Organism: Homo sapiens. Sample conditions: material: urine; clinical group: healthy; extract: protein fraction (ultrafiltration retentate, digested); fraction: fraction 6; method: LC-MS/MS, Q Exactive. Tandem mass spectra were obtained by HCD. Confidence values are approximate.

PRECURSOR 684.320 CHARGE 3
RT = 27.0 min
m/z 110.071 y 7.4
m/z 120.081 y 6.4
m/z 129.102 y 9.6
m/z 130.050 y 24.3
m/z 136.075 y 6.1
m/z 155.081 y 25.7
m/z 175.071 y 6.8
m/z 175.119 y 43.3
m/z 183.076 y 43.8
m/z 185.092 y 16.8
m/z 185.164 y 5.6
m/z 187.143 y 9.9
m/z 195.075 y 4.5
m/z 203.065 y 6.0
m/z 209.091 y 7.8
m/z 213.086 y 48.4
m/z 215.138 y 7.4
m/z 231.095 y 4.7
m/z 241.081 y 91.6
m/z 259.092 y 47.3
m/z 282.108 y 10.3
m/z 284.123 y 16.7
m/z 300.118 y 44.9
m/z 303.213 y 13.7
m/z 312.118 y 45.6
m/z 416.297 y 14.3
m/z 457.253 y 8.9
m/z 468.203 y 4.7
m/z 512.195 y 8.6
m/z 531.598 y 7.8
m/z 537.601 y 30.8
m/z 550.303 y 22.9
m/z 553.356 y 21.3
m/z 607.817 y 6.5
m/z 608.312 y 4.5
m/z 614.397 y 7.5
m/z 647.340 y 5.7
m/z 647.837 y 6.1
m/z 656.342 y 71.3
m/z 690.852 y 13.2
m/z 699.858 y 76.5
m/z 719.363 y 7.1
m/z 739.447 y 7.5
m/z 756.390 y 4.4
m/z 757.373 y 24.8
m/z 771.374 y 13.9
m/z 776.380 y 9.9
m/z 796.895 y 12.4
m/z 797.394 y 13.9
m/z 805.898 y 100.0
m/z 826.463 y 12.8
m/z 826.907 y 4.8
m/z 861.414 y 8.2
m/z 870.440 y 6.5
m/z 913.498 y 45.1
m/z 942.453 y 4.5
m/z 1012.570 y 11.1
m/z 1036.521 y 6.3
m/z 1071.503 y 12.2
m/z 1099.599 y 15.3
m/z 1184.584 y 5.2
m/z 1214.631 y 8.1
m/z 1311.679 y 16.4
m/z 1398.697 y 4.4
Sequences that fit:
#1 (pyro)-QAEEPDSPDSVSSWHLKR, probability 0.99
Calculated mass: 2049.9392 Da
Share of listed intensity explained: 82%
From protein: Ephrin type-B receptor 6 (EPHB6, O15197)
Neutral mass: 2049.938 Da
Ion assignments:
m/z 110.071 y 7.4 assignment H immonium
m/z 120.081 y 6.4 assignment n/a
m/z 129.102 y 9.6 assignment n/a
m/z 130.050 y 24.3 assignment n/a
m/z 136.075 y 6.1 assignment n/a
m/z 155.081 y 25.7 assignment a2
m/z 175.071 y 6.8 assignment int(SS)
m/z 175.119 y 43.3 assignment y1
m/z 183.076 y 43.8 assignment b2
m/z 185.092 y 16.8 assignment int(SP)
m/z 185.164 y 5.6 assignment n/a
m/z 187.143 y 9.9 assignment n/a
m/z 195.075 y 4.5 assignment n/a
m/z 203.065 y 6.0 assignment int(DS)
m/z 209.091 y 7.8 assignment n/a
m/z 213.086 y 48.4 assignment int(PD)
m/z 215.138 y 7.4 assignment n/a
m/z 231.095 y 4.7 assignment int(EE-CO)
m/z 241.081 y 91.6 assignment int(EE-H2O)
m/z 259.092 y 47.3 assignment int(EE)
m/z 282.108 y 10.3 assignment int(PDS-H2O)
m/z 284.123 y 16.7 assignment a3
m/z 300.118 y 44.9 assignment int(PDS)
m/z 303.213 y 13.7 assignment y2
m/z 312.118 y 45.6 assignment b3
m/z 416.297 y 14.3 assignment y3
m/z 457.253 y 8.9 assignment y7++
m/z 468.203 y 4.7 assignment n/a
m/z 512.195 y 8.6 assignment int(PDSPD)
m/z 531.598 y 7.8 assignment n/a
m/z 537.601 y 30.8 assignment n/a
m/z 550.303 y 22.9 assignment y9++
m/z 553.356 y 21.3 assignment y4
m/z 607.817 y 6.5 assignment y10++
m/z 608.312 y 4.5 assignment n/a
m/z 614.397 y 7.5 assignment n/a
m/z 647.340 y 5.7 assignment y11-H2O++
m/z 647.837 y 6.1 assignment y11-H2O++ iso1
m/z 656.342 y 71.3 assignment y11++
m/z 690.852 y 13.2 assignment y12-H2O++
m/z 699.858 y 76.5 assignment y12++
m/z 719.363 y 7.1 assignment n/a
m/z 739.447 y 7.5 assignment n/a
m/z 756.390 y 4.4 assignment n/a
m/z 757.373 y 24.8 assignment y13++
m/z 771.374 y 13.9 assignment n/a
m/z 776.380 y 9.9 assignment n/a
m/z 796.895 y 12.4 assignment y14-H2O++
m/z 797.394 y 13.9 assignment y14-H2O++ iso1
m/z 805.898 y 100.0 assignment y14++
m/z 826.463 y 12.8 assignment y6
m/z 826.907 y 4.8 assignment n/a
m/z 861.414 y 8.2 assignment y15-H2O++
m/z 870.440 y 6.5 assignment n/a
m/z 913.498 y 45.1 assignment y7
m/z 942.453 y 4.5 assignment n/a
m/z 1012.570 y 11.1 assignment y8
m/z 1036.521 y 6.3 assignment n/a
m/z 1071.503 y 12.2 assignment n/a
m/z 1099.599 y 15.3 assignment y9
m/z 1184.584 y 5.2 assignment n/a
m/z 1214.631 y 8.1 assignment y10
m/z 1311.679 y 16.4 assignment y11
m/z 1398.697 y 4.4 assignment n/a